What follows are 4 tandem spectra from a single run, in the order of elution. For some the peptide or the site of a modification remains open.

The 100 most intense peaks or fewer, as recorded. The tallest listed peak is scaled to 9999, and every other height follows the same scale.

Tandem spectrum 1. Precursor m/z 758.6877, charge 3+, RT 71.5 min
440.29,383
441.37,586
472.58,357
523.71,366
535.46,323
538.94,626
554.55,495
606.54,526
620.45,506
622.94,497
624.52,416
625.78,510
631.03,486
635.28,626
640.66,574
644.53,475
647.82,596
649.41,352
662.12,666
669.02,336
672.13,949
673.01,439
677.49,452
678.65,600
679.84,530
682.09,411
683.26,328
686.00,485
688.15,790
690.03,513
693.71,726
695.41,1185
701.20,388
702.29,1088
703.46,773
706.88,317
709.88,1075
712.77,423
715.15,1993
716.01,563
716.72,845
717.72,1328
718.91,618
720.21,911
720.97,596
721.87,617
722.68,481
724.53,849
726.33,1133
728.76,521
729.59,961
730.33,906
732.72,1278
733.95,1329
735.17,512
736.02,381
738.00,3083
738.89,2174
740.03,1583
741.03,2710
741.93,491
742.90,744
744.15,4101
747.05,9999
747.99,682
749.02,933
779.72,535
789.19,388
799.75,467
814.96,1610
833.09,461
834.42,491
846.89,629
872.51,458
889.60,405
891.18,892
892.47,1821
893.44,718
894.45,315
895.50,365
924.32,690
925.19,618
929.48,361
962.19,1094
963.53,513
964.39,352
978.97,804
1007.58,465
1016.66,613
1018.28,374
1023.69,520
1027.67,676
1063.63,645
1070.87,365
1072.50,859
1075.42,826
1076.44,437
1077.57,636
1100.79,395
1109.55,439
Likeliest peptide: QEMASASSSQRGRSGSGNFGGGR picked at isotope +3 25%
Peak identities:
672.13 → y21^3+
715.15 → y22^3+
732.72 → b14^2+
895.50 → y10

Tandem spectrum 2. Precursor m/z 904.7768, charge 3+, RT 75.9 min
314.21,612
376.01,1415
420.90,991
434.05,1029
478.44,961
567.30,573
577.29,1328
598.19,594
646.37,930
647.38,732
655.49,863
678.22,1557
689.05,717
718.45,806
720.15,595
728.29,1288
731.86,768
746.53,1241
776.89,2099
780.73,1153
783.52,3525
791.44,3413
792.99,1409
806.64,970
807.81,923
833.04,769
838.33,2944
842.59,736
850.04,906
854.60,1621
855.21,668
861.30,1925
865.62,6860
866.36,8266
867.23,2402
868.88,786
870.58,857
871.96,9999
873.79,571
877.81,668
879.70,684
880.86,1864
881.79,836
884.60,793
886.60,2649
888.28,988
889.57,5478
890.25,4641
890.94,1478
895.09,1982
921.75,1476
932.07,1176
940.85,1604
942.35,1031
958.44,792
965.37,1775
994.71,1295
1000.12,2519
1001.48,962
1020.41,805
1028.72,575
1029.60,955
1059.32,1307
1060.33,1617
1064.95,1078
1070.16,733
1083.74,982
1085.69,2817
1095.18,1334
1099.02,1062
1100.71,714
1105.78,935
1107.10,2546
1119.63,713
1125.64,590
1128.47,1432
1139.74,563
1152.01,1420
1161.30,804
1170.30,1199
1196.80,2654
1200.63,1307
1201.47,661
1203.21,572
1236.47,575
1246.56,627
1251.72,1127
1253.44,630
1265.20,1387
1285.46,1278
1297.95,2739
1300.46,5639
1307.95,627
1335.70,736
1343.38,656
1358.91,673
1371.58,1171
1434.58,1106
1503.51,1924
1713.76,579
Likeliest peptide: no reliable match

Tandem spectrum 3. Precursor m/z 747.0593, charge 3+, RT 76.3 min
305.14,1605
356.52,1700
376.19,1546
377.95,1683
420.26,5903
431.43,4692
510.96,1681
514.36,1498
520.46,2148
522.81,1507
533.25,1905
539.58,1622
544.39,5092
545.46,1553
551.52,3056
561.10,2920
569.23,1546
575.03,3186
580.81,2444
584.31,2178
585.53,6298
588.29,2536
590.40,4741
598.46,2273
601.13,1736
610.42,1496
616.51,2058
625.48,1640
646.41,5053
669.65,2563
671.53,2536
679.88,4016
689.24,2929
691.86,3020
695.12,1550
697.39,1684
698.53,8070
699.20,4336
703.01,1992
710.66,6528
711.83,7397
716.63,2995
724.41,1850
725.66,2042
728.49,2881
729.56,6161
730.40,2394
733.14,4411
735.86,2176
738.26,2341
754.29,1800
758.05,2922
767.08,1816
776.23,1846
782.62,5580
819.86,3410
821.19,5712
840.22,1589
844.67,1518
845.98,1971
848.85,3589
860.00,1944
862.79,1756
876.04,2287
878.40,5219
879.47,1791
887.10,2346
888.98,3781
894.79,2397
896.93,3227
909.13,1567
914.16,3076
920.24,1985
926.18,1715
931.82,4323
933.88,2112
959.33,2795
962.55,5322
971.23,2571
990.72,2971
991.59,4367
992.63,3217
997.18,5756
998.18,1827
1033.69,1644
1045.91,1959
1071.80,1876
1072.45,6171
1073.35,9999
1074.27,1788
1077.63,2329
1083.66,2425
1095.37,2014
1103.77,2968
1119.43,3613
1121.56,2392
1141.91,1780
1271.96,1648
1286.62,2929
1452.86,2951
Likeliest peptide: MIMATNRPDTLDPALLRPGR picked at isotope +1 35%; or MIMATN(deam)RPDTLDPALLRPGR 5%
Peak identities (top candidate):
376.19 → b3
598.46 → y5
710.66 → y13^2+
782.62 → y7
821.19 → b15^2+
845.98 → y15^2+
896.93 → y16^2+
931.82 → y17^2+

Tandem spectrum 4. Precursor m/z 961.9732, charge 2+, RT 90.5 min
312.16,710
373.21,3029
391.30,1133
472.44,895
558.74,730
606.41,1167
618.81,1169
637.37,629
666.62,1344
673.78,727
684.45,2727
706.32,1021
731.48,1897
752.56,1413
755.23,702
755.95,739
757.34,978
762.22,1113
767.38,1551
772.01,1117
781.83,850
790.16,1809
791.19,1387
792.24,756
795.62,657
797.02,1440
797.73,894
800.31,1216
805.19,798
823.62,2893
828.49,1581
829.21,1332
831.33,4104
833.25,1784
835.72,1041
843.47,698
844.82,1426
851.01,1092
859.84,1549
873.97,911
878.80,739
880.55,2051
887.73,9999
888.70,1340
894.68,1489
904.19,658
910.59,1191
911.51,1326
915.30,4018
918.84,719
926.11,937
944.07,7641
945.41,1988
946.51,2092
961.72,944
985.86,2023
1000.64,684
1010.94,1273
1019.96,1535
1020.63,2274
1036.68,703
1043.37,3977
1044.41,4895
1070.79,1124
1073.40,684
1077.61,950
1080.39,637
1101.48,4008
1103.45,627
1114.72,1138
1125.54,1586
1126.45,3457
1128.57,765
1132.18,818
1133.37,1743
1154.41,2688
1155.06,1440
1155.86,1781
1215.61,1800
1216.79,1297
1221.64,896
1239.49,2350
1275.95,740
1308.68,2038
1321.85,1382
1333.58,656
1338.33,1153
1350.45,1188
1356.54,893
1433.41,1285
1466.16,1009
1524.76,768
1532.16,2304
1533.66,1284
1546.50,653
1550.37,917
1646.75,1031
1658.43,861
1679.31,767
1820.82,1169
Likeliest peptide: DKEPDVLFVGDSMVQLM 99%
Peak identities:
373.21 → b3
391.30 → y3
684.45 → b6
805.19 → y7-H2O
823.62 → y7
831.33 → b15^2+
880.55 → y8
887.73 → b16^2+
1043.37 → b9
1126.45 → y10
1215.61 → b11
1216.79 → b11 13C
1221.64 → y11-H2O
1239.49 → y11
1533.66 → y14-NH3

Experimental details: The material is from Homo sapiens. Experimental condition: strain: ABC-1; material: cells; health: lung adenocarcinoma. The digesting enzyme was trypsin. The instrument was LTQ Orbitrap, and the fragmentation method was CID. Fragments were measured at unit resolution, so match them within 0.5 m/z.